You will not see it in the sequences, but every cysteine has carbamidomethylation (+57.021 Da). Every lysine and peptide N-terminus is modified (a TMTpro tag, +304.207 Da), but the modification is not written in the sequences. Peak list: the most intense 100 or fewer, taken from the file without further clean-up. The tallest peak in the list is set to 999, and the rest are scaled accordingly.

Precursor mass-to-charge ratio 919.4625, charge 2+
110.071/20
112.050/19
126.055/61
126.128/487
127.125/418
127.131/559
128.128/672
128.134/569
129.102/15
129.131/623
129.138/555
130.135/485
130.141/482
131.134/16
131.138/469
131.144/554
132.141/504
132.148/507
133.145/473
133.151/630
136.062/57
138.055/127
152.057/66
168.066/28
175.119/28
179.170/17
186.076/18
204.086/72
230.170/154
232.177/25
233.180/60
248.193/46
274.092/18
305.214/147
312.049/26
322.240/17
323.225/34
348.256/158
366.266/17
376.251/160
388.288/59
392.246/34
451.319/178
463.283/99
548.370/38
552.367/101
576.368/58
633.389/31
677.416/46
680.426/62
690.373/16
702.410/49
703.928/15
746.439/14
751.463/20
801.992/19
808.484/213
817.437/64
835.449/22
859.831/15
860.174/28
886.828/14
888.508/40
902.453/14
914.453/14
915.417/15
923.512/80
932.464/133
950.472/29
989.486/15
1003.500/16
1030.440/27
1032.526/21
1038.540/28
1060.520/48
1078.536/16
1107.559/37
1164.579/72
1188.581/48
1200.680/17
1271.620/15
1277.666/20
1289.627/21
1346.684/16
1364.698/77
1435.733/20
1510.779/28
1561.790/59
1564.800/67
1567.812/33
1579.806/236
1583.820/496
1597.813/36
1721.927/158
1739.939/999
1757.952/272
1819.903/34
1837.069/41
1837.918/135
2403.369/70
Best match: ASLGS[+79.9663]DDGAQTK (very high)
Mods: phosphorylation on S5
Intensity explained: 72%
Bond coverage: 11 of 11
Protein: Adenylate cyclase type 9 (Adcy9, M0R5U4)
Species: Rattus norvegicus
Measured neutral mass: 1836.910 Da
Residues whose order the peaks leave open: none
Annotation: 126.128 (tag reporter), 127.125 (tag reporter), 127.131 (tag reporter), 128.128 (tag reporter), 128.134 (tag reporter), 129.131 (tag reporter), 129.138 (tag reporter), 130.135 (tag reporter), 130.141 (tag reporter), 131.134 (tag reporter), 131.138 (tag reporter), 131.144 (tag reporter), 132.141 (tag reporter), 132.148 (tag reporter), 133.145 (tag reporter), 133.151 (tag reporter), 305.214 (intact tag), 348.256 (a1), 376.251 (b1), 451.319 (y1), 463.283 (b2), 548.370 (a3), 552.367 (y2), 576.368 (b3), 633.389 (b4), 680.426 (y3), 702.410 (b5-H3PO4), 751.463 (y4), 808.484 (y5), 817.437 (b6-H3PO4), 915.417 (b6), 923.512 (y6), 932.464 (b7-H3PO4), 989.486 (b8-H3PO4), 1030.440 (b7), 1038.540 (y7), 1060.520 (b9-H3PO4), 1107.559 (y8-H3PO4), 1164.579 (y9-H3PO4), 1188.581 (b10-H3PO4), 1277.666 (y10-H3PO4), 1289.627 (b11-H3PO4), 1364.698 (y11-H3PO4), 1837.918 (p)

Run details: The origin of the sample is Rattus norvegicus. Experimental condition: material: hippocampus; time: aged (70 weeks old at start); extract: phosphopeptide enrichment; tmt mix: ethanol gavage and water gavage rats; fraction: 5. The enzyme used for digestion was trypsin. Data were collected on Q Exactive HF.